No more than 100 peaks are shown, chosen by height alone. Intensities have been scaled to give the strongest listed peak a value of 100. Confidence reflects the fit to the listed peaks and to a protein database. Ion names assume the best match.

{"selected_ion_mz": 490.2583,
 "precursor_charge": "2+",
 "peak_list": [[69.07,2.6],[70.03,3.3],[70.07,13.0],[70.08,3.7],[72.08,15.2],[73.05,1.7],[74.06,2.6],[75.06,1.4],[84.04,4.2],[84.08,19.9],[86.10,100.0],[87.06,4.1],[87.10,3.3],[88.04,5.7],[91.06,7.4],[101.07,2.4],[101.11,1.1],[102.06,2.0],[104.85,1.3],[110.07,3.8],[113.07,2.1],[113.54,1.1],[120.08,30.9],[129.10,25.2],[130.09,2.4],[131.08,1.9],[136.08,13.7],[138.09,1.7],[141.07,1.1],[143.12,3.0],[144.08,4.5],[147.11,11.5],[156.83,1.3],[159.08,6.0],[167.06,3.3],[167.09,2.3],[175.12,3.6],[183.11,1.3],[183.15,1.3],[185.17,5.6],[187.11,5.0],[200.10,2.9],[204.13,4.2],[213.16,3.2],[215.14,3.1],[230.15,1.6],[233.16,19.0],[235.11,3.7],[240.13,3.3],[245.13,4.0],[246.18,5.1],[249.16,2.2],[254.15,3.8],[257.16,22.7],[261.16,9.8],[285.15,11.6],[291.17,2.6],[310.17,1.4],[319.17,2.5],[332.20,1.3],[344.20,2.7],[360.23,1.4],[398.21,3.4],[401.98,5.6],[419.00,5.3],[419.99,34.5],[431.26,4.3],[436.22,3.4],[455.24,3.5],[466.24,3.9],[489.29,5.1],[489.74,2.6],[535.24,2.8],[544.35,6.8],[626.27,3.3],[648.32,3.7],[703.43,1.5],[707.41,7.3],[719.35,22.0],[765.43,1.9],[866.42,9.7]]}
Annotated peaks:
y(1) 147.11
y(2) 204.13
y(3) 291.17
y(5) 535.24
y(6) 648.32
y(7) 719.35
y(8) 866.42
b(2) 261.16
b(3) 332.20
y(1)-18 129.10
y(1)-17 130.09
y(2)-17 187.11
a(2) 233.16
imm. E-18 84.04
imm. K-17 84.08
imm. L/I 86.10
imm. D 88.04
imm. K 101.11
imm. E 102.06
imm. F 120.08
imm. L/I isotope 87.10
Candidate peptides: {"IFALDESGK": "tentative", "IFAIDESGK": "tentative"}
I/L variants: identical fragment masses.
Measured neutral mass: 978.502 Da

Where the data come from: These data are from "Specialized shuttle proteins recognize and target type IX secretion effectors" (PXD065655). Taxon: Flavobacterium johnsoniae. Conditions of this sample: strain: CJ1827 (streptomycin-resistant derivative of ATCC 17061); material: cell lysate; medium: Casitone Yeast Extract (CYE); extract: anti-GFP co-immunoprecipitation after DSSO cross-linking. Digestion enzyme: trypsin. The instrument was Q Exactive Plus. Peaks come from MaxQuant's processed lists, in which most multiply charged fragments are given as 1+.